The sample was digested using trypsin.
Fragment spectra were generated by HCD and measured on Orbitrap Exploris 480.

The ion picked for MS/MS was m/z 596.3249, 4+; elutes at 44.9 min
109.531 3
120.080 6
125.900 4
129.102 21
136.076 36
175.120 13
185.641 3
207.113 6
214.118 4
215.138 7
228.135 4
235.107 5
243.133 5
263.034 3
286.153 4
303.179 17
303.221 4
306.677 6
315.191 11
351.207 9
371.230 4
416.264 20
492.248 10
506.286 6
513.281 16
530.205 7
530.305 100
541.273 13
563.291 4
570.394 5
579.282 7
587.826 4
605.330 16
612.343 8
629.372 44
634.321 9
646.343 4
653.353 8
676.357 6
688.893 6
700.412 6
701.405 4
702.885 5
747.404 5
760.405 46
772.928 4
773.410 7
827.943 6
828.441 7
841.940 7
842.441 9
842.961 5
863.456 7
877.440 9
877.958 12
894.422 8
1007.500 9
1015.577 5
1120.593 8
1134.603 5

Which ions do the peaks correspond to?
120.08 is imm F, 136.08 is imm Y, 175.12 is y1+, 207.11 is a2+, 214.12 is internal VN, 215.14 is internal EI-CO, 228.14 is internal NL, 235.11 is b2+, 243.13 is internal EI, 286.15 is y2-NH3+, 303.18 is y2+, 306.68 is y5-NH3++, 315.19 is y5++, 371.23 is internal KEI, 416.26 is y3+, 492.25 is b4+, 513.28 is y4-NH3+, 530.31 is y4+, 605.33 is b5+, 612.34 is y5-NH3+, 629.37 is y5+, 653.35 is b12++, 700.41 is y6+, 702.89 is b13++, 760.41 is b14++, 841.94 is b15++, 842.44 is b15++ isotope, 894.42 is b8+, 1007.50 is b9+, 1120.59 is b10+, 1134.60 is y10+

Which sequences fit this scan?
* SFKEISSDILKGVDYAVNLQR (prob. 0.99)

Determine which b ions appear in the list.
b2, b4, b5, b8, b9, b10, b12, b13, b14 and b15.

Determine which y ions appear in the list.
y1, y2, y3, y4, y5, y6 and y10.